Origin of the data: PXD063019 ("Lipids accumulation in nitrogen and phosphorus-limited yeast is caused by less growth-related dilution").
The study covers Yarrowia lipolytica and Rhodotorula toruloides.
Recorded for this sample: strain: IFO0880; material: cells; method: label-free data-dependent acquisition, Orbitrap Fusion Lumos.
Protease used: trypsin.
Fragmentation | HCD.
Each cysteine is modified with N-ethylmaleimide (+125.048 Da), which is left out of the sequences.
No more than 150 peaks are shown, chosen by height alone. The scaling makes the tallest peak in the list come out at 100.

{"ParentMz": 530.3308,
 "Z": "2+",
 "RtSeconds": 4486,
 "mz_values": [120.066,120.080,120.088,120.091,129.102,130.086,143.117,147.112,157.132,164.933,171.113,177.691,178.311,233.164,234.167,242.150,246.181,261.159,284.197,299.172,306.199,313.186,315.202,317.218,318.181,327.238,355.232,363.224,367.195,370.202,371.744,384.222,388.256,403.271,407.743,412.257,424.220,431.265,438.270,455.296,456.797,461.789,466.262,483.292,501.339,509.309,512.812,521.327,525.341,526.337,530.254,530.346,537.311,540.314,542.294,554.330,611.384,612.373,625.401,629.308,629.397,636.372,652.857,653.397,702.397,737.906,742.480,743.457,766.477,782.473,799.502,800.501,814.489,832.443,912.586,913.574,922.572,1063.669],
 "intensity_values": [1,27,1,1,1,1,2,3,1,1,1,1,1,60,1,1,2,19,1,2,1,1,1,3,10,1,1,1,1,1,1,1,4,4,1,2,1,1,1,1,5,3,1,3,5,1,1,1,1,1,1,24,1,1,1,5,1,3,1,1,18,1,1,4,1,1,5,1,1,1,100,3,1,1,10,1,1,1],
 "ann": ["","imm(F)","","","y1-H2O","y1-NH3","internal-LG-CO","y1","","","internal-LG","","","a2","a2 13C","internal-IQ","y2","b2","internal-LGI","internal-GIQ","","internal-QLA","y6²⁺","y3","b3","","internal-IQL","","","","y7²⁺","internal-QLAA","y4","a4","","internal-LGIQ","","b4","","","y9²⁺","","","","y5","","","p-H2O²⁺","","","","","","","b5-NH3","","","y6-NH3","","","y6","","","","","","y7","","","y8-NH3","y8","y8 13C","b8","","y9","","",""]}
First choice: FLGIQLAAVK, 99%
Formula: C51H86N12O12 | Monoisotopic mass: 1058.6488 Da | Mass error: -1.7 ppm | From protein: BY PROTMAP: gi|472582936|gb|EMS20598.1| aldo-keto reductase [Rhodosporidium toruloides NP11] gi|647396731|emb|CDR39204.1| RHTO0S04e02784g1_1 [Rhodosporidium toruloides] (FGENESH: predicted gene_9.244, A0A0K3CK25) | Location: 97-106 | Protein's organism: Rhodotorula toruloides | Order not fixed by the main ion series: none